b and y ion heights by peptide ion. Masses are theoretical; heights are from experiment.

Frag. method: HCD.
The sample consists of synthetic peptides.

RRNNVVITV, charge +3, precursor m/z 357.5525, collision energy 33
118.086:95 y1
219.134:16 y2
271.151:58 b4^2
320.686:94 b5^2
370.220:100 b6^2
426.762:31 b7^2
640.364:19 b5
739.432:23 b6

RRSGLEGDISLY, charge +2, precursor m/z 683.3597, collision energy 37
182.081:29 y1
295.165:5 y2
350.198:8 b6^2
378.709:4 b7^2
436.223:100 b8^2
492.765:4 b9^2
536.281:16 b10^2
592.823:5 b11^2
871.438:4 b8
966.478:2 y9

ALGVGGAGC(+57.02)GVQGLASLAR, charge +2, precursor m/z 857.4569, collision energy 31
175.119:28 y1
185.128:36 b2
242.150:86 b3
246.156:24 y2
341.218:12 b4
359.240:16 y3
398.240:5 b5
446.272:37 y4
455.261:4 b6
517.309:43 y5
526.298:6 b7
566.301:5 y11^2
583.320:4 b8
630.393:10 y6
658.841:2 y14^2
687.415:64 y7
736.886:3 y16^2
743.350:5 b9
765.396:8 y17^2
815.473:74 y8
899.440:5 b11
914.542:15 y9
971.563:60 y10
1131.594:27 y11
1188.615:77 y12
1197.604:3 b14
1259.652:25 y13
1316.674:34 y14
1355.674:3 b16
1373.695:100 y15
1472.764:4 y16
1529.785:10 y17

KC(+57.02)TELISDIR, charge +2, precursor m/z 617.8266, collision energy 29
175.119:31 y1
288.203:55 y2
289.133:25 b2
390.181:5 b3
490.262:22 y4
603.346:37 y5
632.307:12 b5
716.430:36 y6
745.391:6 b6
845.473:24 y7
946.520:98 y8
1106.551:100 y9

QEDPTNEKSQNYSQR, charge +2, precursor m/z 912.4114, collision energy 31
175.119:7 y1
258.108:4 b2
303.178:3 y2
373.135:7 b3
390.210:11 y3
505.754:1 y8^2
553.273:8 y4
571.236:1 b5
627.297:5 y10^2
667.316:9 y5
677.821:5 y11^2
685.279:1 b6
726.347:100 y12^2
783.861:15 y13^2
795.374:9 y6
814.321:1 b7
848.382:3 y14^2
882.406:38 y7
1010.501:21 y8
1139.544:12 y9
1253.587:8 y10
1354.635:4 y11
1451.687:16 y12
1566.714:4 y13

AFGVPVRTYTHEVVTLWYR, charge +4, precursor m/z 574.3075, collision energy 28
175.119:3 y1
219.113:15 b2
276.134:7 b3
338.182:2 y2
375.203:1 b4
414.740:1 b8^2
419.235:1 y6^2
524.262:10 y3
601.819:4 y9^2
637.346:7 y4
640.676:48 y15^3
673.699:4 y16^3
679.846:2 b12^2
692.706:100 y17^3
729.380:2 b13^2
738.393:20 y5
741.729:19 y18^3
778.915:1 b14^2
829.438:1 b15^2
837.462:19 y6
911.984:1 y14^2
936.530:14 y7
960.510:20 y15^2
1065.573:8 y8

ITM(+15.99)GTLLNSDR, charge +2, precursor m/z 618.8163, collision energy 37
175.119:32 y1
215.139:11 b2
290.146:3 y2
362.174:1 b3
377.178:10 y3
419.196:2 b4
438.233:2 y8^2
491.221:36 y4
511.750:1 y9^2
520.244:1 b5
562.274:2 y10^2
604.305:51 y5
633.328:1 b6
717.389:41 y6
818.437:23 y7
875.458:100 y8
1022.494:11 y9
1123.541:3 y10

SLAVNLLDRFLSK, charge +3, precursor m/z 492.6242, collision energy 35
147.113:17 y1
201.123:54 b2
234.145:29 y2
272.160:13 b3
347.229:4 y3
383.216:1 y6^2
439.758:5 y7^2
494.297:3 y4
496.300:9 y8^2
553.322:45 y9^2
602.856:32 y10^2
638.375:100 y11^2
650.398:11 y5
694.917:3 y12^2
765.425:16 y6
878.509:29 y7
991.594:11 y8
1105.636:18 y9
1129.636:5 b10

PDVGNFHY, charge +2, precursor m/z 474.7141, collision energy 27
182.081:9 y1
213.087:87 b2
312.155:17 b3
319.140:45 y2
368.674:1 y6^2
369.177:3 b4
384.177:28 b7^2
466.208:15 y3
483.220:5 b5
580.251:6 y4
630.288:16 b6
637.273:61 y5
736.341:76 y6
767.347:6 b7
851.368:100 y7

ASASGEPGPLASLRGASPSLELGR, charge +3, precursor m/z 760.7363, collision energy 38
159.076:11 b2
175.119:9 y1
230.114:2 b3
232.140:2 y2
294.179:1 y5^2
317.146:3 b4
345.224:10 y3
374.167:1 b5
386.222:1 y7^2
474.267:1 y4
503.210:1 b6
571.817:1 y11^2
628.359:2 y12^2
671.875:4 y13^2
674.383:1 y6
707.394:10 y14^2
763.936:3 y15^2
771.436:4 y7
812.462:8 y16^2
840.973:13 y17^2
858.468:2 y8
889.500:100 y18^2
929.505:1 y9
954.021:3 y19^2
982.532:11 y20^2
986.527:6 y10
1026.048:10 y21^2
1053.545:1 b23^2
1061.566:3 y22^2